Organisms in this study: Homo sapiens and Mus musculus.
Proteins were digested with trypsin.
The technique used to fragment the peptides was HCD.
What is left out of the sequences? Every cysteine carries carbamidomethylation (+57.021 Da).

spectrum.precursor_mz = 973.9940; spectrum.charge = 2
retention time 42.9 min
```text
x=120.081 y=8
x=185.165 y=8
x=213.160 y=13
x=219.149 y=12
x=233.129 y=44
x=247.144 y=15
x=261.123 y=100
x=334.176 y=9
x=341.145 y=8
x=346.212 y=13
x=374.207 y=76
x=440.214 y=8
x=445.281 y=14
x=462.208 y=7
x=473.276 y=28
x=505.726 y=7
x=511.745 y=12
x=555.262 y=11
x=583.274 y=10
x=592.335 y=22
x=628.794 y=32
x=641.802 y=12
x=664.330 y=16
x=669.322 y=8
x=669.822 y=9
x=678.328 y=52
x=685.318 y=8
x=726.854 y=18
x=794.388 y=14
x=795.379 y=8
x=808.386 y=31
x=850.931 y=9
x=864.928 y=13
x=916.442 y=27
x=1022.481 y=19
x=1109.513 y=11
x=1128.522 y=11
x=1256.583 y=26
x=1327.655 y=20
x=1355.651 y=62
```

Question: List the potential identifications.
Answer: VFSPGPHGHPDQVPYIVT - 99%

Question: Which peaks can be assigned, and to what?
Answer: 120.08 is F immonium | 185.17 is internal IV-CO | 213.16 is internal IV | 219.15 is a2 | 233.13 is internal PY-CO | 247.14 is b2 | 261.12 is internal PY | 334.18 is b3 | 341.15 is internal PDQ | 374.21 is internal PYI | 440.21 is internal PDQV | 473.28 is internal VPYI | 583.27 is internal PGPHGH | 592.34 is y5 | 628.79 is b12++ | 669.32 is b13-H2O++ | 669.82 is b13-H2O++ M+1 | 678.33 is b13++ | 726.85 is b14++ | 808.39 is b15++ | 850.93 is y16++ | 864.93 is b16++ | 916.44 is b9 | 1128.52 is b11 | 1256.58 is b12 | 1327.66 is a13 | 1355.65 is b13

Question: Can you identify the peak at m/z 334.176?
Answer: m/z: 334.176 | Ion: b3 | Description: the first 3 residues (VFS), charge 1+

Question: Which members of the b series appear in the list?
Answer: b2, b3, b9, b11, b12, b13, b14, b15 and b16.

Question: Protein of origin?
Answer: Gag-Pol polyprotein (A0A240FAT1, Mus musculus), residues 68 to 85 (other genes whose proteins hold it: 12).